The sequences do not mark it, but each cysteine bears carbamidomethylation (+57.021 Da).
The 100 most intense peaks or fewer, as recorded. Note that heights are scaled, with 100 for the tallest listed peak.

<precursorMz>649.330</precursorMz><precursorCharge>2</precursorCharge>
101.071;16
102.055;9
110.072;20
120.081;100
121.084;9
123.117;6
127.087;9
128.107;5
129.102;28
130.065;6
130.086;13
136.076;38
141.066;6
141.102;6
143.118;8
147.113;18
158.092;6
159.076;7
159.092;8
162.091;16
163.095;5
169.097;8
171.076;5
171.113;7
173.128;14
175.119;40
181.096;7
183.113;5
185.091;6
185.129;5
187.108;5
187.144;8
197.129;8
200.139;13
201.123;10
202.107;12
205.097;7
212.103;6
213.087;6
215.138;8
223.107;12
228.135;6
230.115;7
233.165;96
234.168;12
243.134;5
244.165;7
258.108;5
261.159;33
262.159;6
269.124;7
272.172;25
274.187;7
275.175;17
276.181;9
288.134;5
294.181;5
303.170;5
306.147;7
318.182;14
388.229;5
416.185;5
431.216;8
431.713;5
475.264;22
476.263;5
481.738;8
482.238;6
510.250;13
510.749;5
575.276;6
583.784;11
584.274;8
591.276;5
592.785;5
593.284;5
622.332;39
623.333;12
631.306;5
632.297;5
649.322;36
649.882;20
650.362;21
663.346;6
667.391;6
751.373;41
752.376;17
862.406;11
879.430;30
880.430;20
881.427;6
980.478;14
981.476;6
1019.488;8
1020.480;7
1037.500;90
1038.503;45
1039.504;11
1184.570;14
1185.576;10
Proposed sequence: IFGTQEFSNVR
Match confidence: 99%
Also possible: n/a
PTMs: none
Formula: C58H88N16O18
Intensity explained: 62%
Cleavages seen: 10 of 10
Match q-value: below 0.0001
Organism: Mus musculus
Measured neutral mass: 1296.645 Da
Stretches of unproven order: none
Ions assigned:
101.071 Imm-Q
102.055 Imm-E
120.081 Imm-F
121.084 Imm-F isotope
141.066 internal-GT-H2O
158.092 y1-NH3
159.076 internal-GT
175.119 y1
205.097 internal-FG
212.103 internal-TQ-H2O
230.115 internal-TQ
233.165 a2
234.168 a2 isotope
258.108 internal-QE
261.159 b2
274.187 y2
288.134 internal-FGT-H2O
306.147 internal-FGT
318.182 b3
388.229 y3
431.216 y7-H2O 2+
431.713 y7-H2O 2+ isotope
475.264 y4
476.263 y4 isotope
481.738 y8-H2O 2+
482.238 y8-H2O 2+ isotope
510.250 y9-H2O 2+
510.749 y9-H2O 2+ isotope
583.784 y10-H2O 2+
584.274 y10-NH3 2+
592.785 y10 2+
593.284 y10 2+ isotope
622.332 y5
623.333 y5 isotope
751.373 y6
752.376 y6 isotope
862.406 y7-NH3
879.430 y7
880.430 y7 isotope
881.427 y7 2nd isotope
980.478 y8
981.476 y8 isotope
1019.488 y9-H2O
1037.500 y9
1038.503 y9 isotope
1039.504 y9 2nd isotope
1184.570 y10
1185.576 y10 isotope

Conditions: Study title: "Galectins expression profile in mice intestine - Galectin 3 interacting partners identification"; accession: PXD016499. The biological material was derived from Mus musculus. Enzyme used for proteolysis: trypsin. Fragmentation was carried out by HCD.